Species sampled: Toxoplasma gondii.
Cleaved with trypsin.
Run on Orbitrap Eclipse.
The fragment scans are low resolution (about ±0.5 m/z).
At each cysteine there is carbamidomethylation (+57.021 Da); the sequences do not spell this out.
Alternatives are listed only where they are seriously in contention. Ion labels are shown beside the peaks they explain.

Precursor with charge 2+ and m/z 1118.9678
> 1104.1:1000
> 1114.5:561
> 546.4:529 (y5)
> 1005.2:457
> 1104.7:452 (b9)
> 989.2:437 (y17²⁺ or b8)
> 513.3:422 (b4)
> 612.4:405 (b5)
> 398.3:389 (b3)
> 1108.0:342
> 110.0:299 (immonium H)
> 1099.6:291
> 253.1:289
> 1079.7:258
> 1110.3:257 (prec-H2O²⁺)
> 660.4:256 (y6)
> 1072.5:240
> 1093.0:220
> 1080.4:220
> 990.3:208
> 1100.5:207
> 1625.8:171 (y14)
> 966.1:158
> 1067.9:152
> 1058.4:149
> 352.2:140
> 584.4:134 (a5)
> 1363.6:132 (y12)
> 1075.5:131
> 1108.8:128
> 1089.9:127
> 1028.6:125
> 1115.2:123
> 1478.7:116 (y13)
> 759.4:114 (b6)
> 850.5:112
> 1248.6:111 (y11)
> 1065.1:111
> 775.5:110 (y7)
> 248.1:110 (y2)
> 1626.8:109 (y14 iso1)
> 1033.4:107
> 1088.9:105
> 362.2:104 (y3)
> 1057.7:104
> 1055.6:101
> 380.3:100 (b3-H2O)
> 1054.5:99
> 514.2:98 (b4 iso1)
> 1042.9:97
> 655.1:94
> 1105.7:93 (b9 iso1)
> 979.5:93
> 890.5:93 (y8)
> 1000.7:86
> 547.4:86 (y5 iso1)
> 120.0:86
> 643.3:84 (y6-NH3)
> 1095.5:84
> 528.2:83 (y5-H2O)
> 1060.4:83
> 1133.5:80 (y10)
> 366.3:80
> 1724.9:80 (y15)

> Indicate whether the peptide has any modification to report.
No, none to report.

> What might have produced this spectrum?
FLHDVFDDDNEDDNPSNTK (prob. 0.99)

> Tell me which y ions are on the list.
y2, y3, y5, y6, y7, y8, y10, y11, y12, y13, y14 and y15.

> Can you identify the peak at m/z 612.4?
The peak at m/z 612.4 is b5: the first 5 residues (FLHDV), charge 1+.

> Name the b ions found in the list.
b3, b4, b5, b6 and b9.